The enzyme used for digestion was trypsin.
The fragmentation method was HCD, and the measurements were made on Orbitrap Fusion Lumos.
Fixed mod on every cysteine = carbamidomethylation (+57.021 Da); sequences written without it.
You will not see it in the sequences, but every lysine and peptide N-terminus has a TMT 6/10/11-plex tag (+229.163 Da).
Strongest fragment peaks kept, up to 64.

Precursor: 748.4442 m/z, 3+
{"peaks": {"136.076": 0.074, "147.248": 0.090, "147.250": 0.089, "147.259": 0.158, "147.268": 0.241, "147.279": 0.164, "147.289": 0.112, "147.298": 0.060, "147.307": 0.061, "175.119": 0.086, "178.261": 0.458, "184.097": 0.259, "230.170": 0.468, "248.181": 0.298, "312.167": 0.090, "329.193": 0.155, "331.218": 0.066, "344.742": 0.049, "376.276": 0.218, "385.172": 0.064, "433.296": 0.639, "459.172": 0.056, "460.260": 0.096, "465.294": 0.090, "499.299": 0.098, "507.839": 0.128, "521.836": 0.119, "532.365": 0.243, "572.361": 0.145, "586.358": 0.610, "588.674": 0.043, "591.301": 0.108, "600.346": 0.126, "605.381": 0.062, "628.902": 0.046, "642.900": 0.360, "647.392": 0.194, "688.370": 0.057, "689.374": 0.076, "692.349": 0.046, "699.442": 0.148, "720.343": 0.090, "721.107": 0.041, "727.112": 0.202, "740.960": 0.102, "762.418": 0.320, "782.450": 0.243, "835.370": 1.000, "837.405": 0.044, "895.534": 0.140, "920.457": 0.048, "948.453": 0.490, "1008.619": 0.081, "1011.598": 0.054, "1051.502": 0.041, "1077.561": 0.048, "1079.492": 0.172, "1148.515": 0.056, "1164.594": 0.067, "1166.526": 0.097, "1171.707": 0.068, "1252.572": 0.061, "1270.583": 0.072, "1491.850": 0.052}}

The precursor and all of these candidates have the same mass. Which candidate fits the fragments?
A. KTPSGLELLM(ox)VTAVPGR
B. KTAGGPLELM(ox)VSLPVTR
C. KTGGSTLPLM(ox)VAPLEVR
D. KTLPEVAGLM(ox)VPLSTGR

A, sequence KTPSGLELLM(ox)VTAVPGR. Matched b and y fragment ions: 11 for A, 2 for B, 2 for C and 2 for D.

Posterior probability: 0.99
Peak identities: 175.119 [y1] | 230.170 [intact tag] | 312.167 [y3-NH3] | 329.193 [y3] | 344.742 [b2(2+)] | 465.294 [b5(2+)] | 499.299 [y5] | 521.836 [b6(2+)] | 586.358 [b7(2+)] | 600.346 [y6] | 642.900 [b8(2+)] | 699.442 [b9(2+)] | 727.112 [precursor-CH4SO(3+)] | 782.450 [y8-CH4SO] | 895.534 [y9-CH4SO] | 1008.619 [y10-CH4SO] | 1171.707 [b7] | 1491.850 [y15-CH4SO]